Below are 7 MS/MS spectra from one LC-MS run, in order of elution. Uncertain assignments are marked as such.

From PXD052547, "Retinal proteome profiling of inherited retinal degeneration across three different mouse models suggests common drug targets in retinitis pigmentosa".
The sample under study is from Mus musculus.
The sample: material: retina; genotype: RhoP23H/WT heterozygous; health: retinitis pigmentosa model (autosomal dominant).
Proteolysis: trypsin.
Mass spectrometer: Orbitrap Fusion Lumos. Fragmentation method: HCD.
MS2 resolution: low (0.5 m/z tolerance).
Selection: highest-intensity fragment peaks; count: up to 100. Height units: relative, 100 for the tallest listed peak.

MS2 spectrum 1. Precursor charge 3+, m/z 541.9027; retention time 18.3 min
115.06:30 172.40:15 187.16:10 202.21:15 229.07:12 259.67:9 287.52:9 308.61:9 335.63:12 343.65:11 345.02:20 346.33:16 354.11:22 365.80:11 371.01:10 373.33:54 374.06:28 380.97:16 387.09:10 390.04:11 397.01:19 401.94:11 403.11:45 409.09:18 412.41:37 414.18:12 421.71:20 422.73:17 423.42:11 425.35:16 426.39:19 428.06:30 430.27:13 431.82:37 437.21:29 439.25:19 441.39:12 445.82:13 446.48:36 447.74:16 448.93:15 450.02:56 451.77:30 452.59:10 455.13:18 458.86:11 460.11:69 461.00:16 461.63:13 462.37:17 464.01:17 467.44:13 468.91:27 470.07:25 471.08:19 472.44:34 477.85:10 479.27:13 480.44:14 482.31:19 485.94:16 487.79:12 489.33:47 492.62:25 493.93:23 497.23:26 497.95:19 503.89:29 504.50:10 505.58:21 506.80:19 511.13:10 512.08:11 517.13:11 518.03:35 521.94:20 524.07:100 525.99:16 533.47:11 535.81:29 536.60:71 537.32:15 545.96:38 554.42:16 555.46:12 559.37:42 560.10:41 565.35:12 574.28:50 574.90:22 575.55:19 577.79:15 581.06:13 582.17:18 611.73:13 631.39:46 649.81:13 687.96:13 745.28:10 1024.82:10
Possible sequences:
1. PPGGGGGGGGGGGGGGGGGGGGGGR: 65%
2. PTHSGGGGGGGGGGGGGGGGGGR: 30%
Explained peaks under the best match: y_4 at 346.33; y_11++ at 373.33; y_12++ at 401.94; y_5 at 403.11; y_13++ at 430.27; y_14++ at 458.86; y_6 at 460.11; y_6 M+1 at 461.00; b_15++ at 468.91; b_16++ at 497.23; y_7 at 517.13; b_8 at 537.32; b_18++ at 554.42; y_8 at 574.28; y_9 at 631.39; y_11 at 745.28

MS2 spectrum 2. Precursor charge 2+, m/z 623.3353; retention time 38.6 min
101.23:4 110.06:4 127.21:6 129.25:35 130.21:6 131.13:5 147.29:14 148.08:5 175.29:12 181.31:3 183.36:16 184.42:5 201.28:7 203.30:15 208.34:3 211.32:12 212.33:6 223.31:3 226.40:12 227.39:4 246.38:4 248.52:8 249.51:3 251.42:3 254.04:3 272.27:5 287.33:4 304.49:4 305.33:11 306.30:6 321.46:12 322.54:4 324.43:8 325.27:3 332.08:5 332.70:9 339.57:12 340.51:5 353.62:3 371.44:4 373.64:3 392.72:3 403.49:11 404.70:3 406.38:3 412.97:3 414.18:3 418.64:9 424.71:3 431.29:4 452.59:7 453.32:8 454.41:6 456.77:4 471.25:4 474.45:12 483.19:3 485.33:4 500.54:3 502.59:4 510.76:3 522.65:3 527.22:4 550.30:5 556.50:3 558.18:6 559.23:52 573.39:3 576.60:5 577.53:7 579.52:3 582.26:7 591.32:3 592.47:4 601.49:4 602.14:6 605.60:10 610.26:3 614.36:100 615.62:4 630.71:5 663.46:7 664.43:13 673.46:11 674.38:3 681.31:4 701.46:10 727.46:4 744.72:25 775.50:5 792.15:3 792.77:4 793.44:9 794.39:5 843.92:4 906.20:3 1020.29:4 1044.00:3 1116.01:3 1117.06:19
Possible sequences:
1. AMEAVAAQGK(+43.01)VK: 80%
2. something else: 20%
Explained peaks: y_1-H2O at 129.25; y_1 at 147.29; a_2 at 175.29; b_2 at 203.30; y_2 at 246.38; b_4 at 403.49; y_4 at 474.45; b_6 at 573.39; precursor-H2O++ at 614.36; y_6 at 673.46; y_6 M+1 at 674.38; y_7 at 744.72

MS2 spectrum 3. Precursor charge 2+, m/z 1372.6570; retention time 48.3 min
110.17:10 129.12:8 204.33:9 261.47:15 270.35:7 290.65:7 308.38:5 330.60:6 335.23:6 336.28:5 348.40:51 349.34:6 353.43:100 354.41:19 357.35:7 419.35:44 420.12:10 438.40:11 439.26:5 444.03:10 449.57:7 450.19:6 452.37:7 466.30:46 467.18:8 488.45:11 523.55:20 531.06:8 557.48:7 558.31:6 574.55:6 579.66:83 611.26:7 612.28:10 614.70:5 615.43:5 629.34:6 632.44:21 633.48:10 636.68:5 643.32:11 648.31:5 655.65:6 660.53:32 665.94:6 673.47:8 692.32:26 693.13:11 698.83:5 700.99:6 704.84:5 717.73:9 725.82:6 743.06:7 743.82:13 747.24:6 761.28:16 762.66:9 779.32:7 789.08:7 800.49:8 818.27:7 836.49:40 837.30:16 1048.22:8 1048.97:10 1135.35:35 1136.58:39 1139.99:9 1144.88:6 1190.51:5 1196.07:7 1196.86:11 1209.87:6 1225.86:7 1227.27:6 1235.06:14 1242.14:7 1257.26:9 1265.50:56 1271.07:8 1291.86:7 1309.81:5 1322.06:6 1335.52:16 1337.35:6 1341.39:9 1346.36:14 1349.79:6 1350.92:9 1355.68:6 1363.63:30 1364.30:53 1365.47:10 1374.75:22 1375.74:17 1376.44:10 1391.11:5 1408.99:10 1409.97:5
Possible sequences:
1. TNHIGHTGYLNTVTVSPDGSLC(+57.02)ASGGK with an M+1 precursor: 90%
Explained peaks: Imm-H at 110.17; y_2 at 204.33; y_3 at 261.47; b_3-H2O at 335.23; y_4 at 348.40; b_3 at 353.43; b_3 M+1 at 354.41; y_5 at 419.35; a_4 at 438.40; b_4 at 466.30; b_4 M+1 at 467.18; b_5 at 523.55; y_6 at 579.66; a_6 at 632.44; b_6-NH3 at 643.32; b_6 at 660.53; y_7 at 692.32; y_7 M+1 at 693.13; b_8-H2O at 800.49; y_9 at 836.49; y_9 M+1 at 837.30; y_12 at 1135.35; y_23++ at 1139.99; b_12-H2O at 1291.86; b_12 at 1309.81; precursor-H2O++ at 1363.63; b_13 at 1408.99; b_13 M+1 at 1409.97

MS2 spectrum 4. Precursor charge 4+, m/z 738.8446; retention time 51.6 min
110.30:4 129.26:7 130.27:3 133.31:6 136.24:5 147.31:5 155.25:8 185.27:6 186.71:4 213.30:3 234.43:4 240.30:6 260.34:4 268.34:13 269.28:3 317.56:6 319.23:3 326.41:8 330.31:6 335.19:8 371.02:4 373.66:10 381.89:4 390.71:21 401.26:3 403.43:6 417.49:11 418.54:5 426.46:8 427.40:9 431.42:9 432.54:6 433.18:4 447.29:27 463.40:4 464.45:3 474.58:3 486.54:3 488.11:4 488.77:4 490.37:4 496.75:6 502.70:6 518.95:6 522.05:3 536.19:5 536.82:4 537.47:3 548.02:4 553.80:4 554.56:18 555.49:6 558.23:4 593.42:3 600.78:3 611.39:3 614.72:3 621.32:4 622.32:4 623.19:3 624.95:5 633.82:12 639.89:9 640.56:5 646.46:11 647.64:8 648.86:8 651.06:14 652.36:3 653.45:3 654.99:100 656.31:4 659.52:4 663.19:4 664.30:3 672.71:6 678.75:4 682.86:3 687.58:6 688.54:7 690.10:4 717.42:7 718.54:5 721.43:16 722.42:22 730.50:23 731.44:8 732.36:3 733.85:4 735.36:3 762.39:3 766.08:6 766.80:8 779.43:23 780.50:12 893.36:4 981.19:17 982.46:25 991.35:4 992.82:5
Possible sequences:
1. HVN(+0.98)GQDQIVPGLYAC(+57.02)GEAAC(+57.02)ASVHGANR: 75%
2. HVNGQ(+0.98)DQIVPGLYAC(+57.02)GEAAC(+57.02)ASVHGANR: 10%
3. HVNGQDQ(+0.98)IVPGLYAC(+57.02)GEAAC(+57.02)ASVHGANR: 10%
Explained peaks under the best match: Imm-Y at 136.24; y_4 at 417.49; b_8++ at 447.29; y_5 at 554.56; y_5 M+1 at 555.49; y_14++ at 730.50; y_19++ at 981.19; b_9 at 992.82

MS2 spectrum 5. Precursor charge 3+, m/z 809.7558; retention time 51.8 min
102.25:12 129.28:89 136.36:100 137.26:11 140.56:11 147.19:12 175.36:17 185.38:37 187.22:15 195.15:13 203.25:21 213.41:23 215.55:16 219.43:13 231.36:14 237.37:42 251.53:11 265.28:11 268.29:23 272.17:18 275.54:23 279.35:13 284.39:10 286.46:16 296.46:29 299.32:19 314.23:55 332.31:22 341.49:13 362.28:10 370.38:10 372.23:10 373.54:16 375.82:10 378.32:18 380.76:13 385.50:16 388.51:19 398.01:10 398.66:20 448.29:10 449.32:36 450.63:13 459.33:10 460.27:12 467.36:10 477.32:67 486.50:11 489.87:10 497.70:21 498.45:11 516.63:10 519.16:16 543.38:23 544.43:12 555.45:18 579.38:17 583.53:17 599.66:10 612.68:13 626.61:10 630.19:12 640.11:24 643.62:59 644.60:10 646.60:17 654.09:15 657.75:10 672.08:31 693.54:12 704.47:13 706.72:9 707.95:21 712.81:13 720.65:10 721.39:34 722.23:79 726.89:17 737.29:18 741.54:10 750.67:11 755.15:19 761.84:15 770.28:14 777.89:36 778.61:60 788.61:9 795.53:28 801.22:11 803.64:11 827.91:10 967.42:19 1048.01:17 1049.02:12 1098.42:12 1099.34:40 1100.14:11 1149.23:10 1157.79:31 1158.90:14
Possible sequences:
1. ETTYYDVLGVKPNATQEELKK with an M+1 precursor: 90%
Explained peaks: a_1 at 102.25; y_1-H2O at 129.28; Imm-Y at 136.36; y_1 at 147.19; a_2 at 203.25; b_2 at 231.36; b_3-H2O at 314.23; b_3 at 332.31; y_3-H2O at 370.38; y_3 at 388.51; b_4-H2O at 477.32; y_10++ at 579.38; y_11++ at 643.62; y_5 at 646.60; y_13++ at 721.39; y_14++ at 777.89; y_15++ at 827.91; y_20++ at 1149.23; y_10 at 1157.79; y_10 M+1 at 1158.90

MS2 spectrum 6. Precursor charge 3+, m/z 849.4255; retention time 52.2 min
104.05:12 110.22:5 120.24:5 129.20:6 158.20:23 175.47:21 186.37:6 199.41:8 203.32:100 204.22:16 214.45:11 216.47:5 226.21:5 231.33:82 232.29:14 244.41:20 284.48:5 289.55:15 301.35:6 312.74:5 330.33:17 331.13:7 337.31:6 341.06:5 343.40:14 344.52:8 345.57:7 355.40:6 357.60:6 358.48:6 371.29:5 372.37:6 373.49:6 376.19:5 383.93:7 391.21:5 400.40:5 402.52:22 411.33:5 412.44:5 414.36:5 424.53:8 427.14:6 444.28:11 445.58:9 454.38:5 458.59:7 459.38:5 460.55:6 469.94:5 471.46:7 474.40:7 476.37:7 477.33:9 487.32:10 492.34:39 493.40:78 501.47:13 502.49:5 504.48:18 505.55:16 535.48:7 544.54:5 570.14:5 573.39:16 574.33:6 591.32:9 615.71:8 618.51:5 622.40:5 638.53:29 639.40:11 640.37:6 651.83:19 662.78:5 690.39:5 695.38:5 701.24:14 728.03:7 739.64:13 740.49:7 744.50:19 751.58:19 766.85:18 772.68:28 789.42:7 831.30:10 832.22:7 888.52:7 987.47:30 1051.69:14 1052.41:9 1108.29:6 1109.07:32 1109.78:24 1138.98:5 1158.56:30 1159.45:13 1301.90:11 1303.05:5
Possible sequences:
1. MVVNEGADGGQ(+0.98)SVYHIHLHVLGGR: 65%
2. MVVN(+0.98)EGADGGQSVYHIHLHVLGGR: 20%
3. something else: 15%
Explained peaks under the best match: Imm-H at 110.22; y_1-NH3 at 158.20; y_1 at 175.47; a_2 at 203.32; b_2 at 231.33; y_3 at 289.55; b_3 at 330.33; y_4 at 402.52; b_4 at 444.28; y_5 at 501.47; y_5 M+1 at 502.49; b_5 at 573.39; b_5 M+1 at 574.33; y_6 at 638.53; y_6 M+1 at 639.40; y_11++ at 651.83; y_12++ at 701.24; y_13++ at 744.50; y_7 at 751.58; b_22+++ at 772.68; y_19++ at 987.47; y_20++ at 1052.41; y_21++ at 1109.07; y_10 at 1138.98; b_22++ or y_22++ at 1158.56; y_11 at 1301.90; y_11 M+1 at 1303.05

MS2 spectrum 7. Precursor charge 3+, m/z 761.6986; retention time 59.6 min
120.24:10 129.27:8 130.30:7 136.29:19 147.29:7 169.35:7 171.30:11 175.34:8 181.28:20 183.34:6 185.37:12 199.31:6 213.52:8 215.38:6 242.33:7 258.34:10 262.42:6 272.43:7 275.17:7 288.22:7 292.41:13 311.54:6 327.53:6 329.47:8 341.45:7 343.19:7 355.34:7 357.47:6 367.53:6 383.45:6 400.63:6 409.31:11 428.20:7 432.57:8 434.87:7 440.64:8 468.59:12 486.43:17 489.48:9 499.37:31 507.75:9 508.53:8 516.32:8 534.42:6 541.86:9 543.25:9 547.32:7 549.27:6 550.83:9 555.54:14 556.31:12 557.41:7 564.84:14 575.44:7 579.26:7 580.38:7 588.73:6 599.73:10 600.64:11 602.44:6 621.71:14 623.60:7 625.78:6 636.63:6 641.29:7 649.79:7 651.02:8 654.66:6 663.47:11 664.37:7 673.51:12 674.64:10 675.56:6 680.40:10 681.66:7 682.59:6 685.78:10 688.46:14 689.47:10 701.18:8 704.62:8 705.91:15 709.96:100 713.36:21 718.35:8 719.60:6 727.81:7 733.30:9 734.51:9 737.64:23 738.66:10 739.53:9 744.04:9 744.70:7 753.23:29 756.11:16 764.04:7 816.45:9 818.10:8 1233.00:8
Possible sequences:
1. IPSAVGYQPTLATDMGTM(+15.99)QER with an M+1 precursor: 30%
2. something else: 70%
Explained peaks: Imm-Y at 136.29; y_1 at 175.34; a_2 at 183.34; y_3 at 432.57; b_5 at 468.59; b_11-H2O++ at 555.54; y_5-NH3 at 663.47; y_5 at 680.40; y_12++ at 685.78; b_7 at 688.46; y_6 at 737.64; y_6 M+1 at 738.66; b_8 at 816.45